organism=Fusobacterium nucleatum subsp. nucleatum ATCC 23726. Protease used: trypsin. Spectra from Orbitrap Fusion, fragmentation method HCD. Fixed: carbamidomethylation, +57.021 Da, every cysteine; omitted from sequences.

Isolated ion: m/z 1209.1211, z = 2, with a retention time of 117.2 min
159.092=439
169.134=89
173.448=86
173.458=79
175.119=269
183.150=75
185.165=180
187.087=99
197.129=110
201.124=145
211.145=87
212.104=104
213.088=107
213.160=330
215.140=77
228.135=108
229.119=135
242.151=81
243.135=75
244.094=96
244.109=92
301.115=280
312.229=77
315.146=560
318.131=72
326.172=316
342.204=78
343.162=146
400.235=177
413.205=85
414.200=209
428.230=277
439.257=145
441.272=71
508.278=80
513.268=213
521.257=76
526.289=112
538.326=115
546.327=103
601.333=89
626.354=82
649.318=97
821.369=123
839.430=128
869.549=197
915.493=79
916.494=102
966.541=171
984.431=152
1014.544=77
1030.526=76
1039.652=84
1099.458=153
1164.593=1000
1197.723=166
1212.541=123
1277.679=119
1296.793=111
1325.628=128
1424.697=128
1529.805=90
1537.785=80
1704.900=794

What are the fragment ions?
y5 (521.257); y6 +Q (649.318); y8 +GD (821.369); y9 +Y (984.431); y10 +D (1099.458); y11 +I (1212.541); y12 +I (1325.628); y13 +V (1424.697); y14 +I (1537.785); b2 +VL (213.160); b3 +V (312.229); b4 +E (441.272); a2 (185.165)

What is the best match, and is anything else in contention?
VLVENPDIIVIIDYGDQSAESK
Estimated confidence: 90%